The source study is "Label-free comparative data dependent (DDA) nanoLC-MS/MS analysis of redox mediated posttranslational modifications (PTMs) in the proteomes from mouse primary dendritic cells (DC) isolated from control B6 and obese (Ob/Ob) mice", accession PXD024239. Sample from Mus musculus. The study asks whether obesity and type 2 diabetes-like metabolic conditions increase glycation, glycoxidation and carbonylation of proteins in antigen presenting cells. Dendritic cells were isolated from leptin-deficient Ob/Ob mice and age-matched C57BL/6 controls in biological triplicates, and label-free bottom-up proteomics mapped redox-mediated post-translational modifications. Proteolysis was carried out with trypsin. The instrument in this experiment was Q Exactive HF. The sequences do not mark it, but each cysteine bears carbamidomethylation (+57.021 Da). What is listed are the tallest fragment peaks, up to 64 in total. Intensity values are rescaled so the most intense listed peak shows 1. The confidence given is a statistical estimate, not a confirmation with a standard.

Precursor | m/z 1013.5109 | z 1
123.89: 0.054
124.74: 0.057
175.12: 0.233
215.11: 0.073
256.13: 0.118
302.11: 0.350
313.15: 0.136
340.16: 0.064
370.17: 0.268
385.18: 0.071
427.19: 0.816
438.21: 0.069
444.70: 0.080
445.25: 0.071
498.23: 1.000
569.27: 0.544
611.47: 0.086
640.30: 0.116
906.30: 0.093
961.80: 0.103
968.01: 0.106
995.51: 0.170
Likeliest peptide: (ac)-AAAGGGAAAAAGR
P(correct): 0.99
Modifications: acetylation on the N-terminus | Molecular formula: C40H68N16O15 | Calculated monoisotopic mass: 1012.5050 Da | Precursor error: -1.4 ppm | Explained intensity: 74% | Cleavages seen: 8 of 12 | From protein: Ras-related protein Rab-21 (Rab21, P35282) | Protein positions: 2-14 | Taxon: Mus musculus | Neutral mass: 1012.504 Da
Ion assignments:
- 498.23: b7
- 427.19: b6
- 569.27: b8
- 370.17: b5
- 175.12: y1
- 995.51: parent-H2O
- 313.15: b4
- 256.13: b3
- 640.30: b9
- 445.25: y5